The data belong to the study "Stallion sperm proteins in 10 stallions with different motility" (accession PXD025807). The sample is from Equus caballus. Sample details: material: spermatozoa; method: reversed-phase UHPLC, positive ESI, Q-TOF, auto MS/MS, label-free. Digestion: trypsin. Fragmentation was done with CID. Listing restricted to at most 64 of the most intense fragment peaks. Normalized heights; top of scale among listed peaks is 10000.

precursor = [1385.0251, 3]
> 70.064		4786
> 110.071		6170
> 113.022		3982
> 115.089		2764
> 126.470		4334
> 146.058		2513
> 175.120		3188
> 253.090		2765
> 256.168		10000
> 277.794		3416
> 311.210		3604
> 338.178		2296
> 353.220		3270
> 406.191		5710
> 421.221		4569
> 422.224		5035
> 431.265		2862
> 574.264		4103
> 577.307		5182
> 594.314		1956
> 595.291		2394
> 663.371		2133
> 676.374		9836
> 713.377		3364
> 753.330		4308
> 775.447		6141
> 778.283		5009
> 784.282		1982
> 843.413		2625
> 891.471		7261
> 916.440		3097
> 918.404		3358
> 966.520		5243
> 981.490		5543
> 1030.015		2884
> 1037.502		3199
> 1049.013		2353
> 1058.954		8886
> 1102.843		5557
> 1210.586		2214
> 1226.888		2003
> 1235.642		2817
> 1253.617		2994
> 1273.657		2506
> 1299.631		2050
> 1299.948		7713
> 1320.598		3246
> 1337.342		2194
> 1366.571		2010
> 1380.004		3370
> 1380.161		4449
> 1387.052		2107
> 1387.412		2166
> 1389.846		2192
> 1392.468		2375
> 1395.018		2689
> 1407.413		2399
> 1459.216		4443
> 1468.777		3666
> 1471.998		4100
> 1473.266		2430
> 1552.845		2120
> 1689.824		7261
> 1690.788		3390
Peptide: AALPSHVVTMLDNFPTNLHPMSQLSAAVTALNSESN(deam)FAR
Confidence: low, 50%
Not ruled out: AALPSHVVTMLDNFPTNLHPMSQLSAAVTALNSESNFAR at M+1, very low, 15%; AALPSHVVTMLDNFPTNLHPMSQ(deam)LSAAVTALNSESNFAR, very low, 5%
Assignments for the leading candidate:
imm. P: 70.064
imm. H: 110.071
a2: 115.089
y1: 175.120
b3: 256.168
b4: 353.220
y7++: 406.191
int PSHV: 421.221
b6: 577.307
y5: 595.291
b7: 676.374
b8: 775.447
b19++: 1030.015
y11: 1210.586
b12: 1235.642
b24-NH3++: 1299.631
y31++: 1689.824